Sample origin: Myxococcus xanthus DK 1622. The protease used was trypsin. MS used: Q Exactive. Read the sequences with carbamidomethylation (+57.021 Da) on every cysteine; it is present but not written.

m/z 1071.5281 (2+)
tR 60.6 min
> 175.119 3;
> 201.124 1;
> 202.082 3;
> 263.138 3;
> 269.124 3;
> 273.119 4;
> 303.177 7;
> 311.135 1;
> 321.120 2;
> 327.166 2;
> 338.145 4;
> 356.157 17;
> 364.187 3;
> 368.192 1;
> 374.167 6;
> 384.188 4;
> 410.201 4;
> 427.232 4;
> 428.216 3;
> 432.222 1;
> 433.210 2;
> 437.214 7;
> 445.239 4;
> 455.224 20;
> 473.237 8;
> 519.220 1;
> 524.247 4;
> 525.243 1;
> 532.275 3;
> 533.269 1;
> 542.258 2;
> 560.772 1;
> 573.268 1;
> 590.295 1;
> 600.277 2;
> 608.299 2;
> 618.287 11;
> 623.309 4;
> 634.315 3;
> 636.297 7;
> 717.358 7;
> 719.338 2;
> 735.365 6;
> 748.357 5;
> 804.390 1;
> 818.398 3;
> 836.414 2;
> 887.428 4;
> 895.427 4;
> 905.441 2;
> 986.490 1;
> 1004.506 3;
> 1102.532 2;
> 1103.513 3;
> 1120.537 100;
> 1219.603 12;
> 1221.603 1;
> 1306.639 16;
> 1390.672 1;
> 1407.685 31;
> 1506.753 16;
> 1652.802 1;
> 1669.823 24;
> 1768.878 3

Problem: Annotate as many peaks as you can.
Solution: y1 +R 175.119, y2 +Q 303.177, y3 +E 432.222, y4 +T 533.269, y5 +T 634.315, y6 +N 748.357, y7 +F 895.427, y9 +PQ 1120.537, y10 +V 1219.603, y11 +S 1306.639, y12 +T 1407.685, y13 +V 1506.753, y14 +Y 1669.823, y15 +V 1768.878, b3 +SGG 202.082, b4 +A 273.119, b5 +T 374.167, b6 +V 473.237, b7 +Y 636.297, b8 +V 735.365, b9 +T 836.414, y9-H2O 1102.532, y9-NH3 1103.513, y14-NH3 1652.802, b5-H2O 356.157, b6-H2O 455.224, b7-H2O 618.287, b8-H2O 717.358, b9-H2O 818.398, b10-H2O 905.441, b11-H2O 1004.506, a6 445.239, a7 608.299, internal TV 201.124, internal VY 263.138, internal TVY 364.187

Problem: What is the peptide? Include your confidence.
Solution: SGGATVYVTSVPQFNTTEQR
Chance of being right: 0.99
Other candidates: none found

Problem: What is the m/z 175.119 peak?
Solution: m/z 175.119 is y1: the last residue (R), charge 1+.

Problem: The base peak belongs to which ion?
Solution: Identity of m/z 1120.537: y9 - the last 9 residues (PQFNTTEQR), charge 1+.

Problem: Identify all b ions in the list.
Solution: b3, b4, b5, b6, b7, b8 and b9.